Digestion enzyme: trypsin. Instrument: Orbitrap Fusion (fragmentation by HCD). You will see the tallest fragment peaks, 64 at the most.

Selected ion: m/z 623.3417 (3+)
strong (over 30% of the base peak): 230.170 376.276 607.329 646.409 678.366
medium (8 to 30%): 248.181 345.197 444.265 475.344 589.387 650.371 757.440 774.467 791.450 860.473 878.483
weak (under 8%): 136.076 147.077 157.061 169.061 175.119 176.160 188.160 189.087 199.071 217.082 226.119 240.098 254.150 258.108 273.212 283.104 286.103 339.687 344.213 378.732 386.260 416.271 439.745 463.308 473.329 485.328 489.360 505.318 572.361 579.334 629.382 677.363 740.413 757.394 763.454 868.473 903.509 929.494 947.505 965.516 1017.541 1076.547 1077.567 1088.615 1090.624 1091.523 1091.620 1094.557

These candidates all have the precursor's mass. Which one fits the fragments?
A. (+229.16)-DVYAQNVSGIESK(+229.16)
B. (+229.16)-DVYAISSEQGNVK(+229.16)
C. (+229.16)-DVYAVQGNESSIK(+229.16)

Final answer: B, (+229.16)-DVYAISSEQGNVK(+229.16). Matched b and y ions: 6 for A, 15 for B and 7 for C.

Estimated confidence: near certain, 99%
Peak labels:
m/z 136.076: imm Y
m/z 189.087: internal-SE-CO
m/z 199.071: internal-SE-H2O
m/z 217.082: internal-SE
m/z 230.170: tag ion
m/z 240.098: internal-EQ-H2O
m/z 258.108: internal-EQ
m/z 345.197: b1
m/z 376.276: y1
m/z 416.271: a2
m/z 444.265: b2
m/z 475.344: y2
m/z 572.361: y3-NH3
m/z 579.334: a3
m/z 589.387: y3
m/z 607.329: b3
m/z 629.382: y4-NH3
m/z 646.409: y4
m/z 650.371: a4
m/z 678.366: b4
m/z 757.440: y5-NH3
m/z 763.454: a5
m/z 774.467: y5
m/z 791.450: b5
m/z 860.473: b6-H2O
m/z 878.483: b6
m/z 903.509: y6
m/z 947.505: b7-H2O
m/z 965.516: b7
m/z 1076.547: b8-H2O
m/z 1077.567: y8
m/z 1094.557: b8